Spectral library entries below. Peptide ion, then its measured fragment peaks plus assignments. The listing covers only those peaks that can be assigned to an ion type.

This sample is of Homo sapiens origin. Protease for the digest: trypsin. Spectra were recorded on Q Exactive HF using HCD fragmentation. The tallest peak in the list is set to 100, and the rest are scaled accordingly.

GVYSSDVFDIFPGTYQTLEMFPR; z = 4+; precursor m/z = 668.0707
120.081=100(imm. F) 129.103=35(a(2))
136.076=68(imm. Y) 155.082=16(int(PG))
157.097=10(b(2)) 175.119=12(y(1))
238.120=17(int(PGT-H2O)) 251.103=6(int(YS))
255.146=19(y(2)-NH3) 256.129=23(int(PGT))
263.103=6(int(FD)) 272.171=29(y(2))
292.130=7(int(YQ)) 320.160=6(b(3))
419.243=17(y(3)) 453.159=8(int(YSSD))
547.254=7(int(PGTYQ)) 550.280=38(y(4))
661.312=7(y(5)-H2O) 679.322=47(y(5))
708.327=8(b(7)) 792.402=22(y(6))
893.454=30(y(7)) 970.411=6(b(9))
1004.496=8(y(8)-NH3) 1021.513=21(y(8))
1184.570=10(y(9)) 1342.648=8(y(11))
1439.700=5(y(12))
Match confidence: 99%